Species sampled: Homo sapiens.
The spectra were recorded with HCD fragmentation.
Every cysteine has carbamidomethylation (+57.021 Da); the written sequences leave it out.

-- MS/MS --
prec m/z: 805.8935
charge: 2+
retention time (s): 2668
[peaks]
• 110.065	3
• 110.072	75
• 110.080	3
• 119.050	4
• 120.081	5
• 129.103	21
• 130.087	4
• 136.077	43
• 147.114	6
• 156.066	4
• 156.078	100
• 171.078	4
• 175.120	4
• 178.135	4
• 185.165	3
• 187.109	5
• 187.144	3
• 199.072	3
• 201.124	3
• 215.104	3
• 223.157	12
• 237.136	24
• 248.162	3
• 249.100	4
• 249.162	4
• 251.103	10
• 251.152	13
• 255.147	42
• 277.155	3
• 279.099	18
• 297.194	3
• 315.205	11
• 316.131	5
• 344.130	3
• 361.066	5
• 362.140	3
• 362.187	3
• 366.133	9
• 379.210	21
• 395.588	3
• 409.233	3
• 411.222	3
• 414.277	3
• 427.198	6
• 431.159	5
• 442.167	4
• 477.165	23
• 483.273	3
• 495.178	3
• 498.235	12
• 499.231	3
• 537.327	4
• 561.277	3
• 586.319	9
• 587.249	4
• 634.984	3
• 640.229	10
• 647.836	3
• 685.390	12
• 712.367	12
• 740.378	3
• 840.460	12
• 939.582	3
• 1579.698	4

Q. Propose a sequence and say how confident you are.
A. ESYDYLKTLAGDVH
Probability correct: 99%
Other candidates: nothing close

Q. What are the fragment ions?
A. y1+ 156.078, immonium H 110.072, immonium Y 136.077, y2+ 255.147, y2-H2O+ 237.136, b4-H2O+ 477.165, internal-YD 279.099, y7+ 712.367, y5+ 498.235, y8+ 840.460, b5-H2O+ 640.229, internal-SY 251.103, internal-SYD 366.133, y4+ 427.198, internal-DV-CO 187.109, internal-YDY 442.167, internal-YL-CO 249.162, b2-H2O+ 199.072, internal-KTLA 414.277, b3-H2O+ 362.140, b4+ 495.178, internal-YL 277.155, internal-DV 215.104

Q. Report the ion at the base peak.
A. Assignment for m/z 156.078: y1+, i.e. the last residue (H), charge 1+.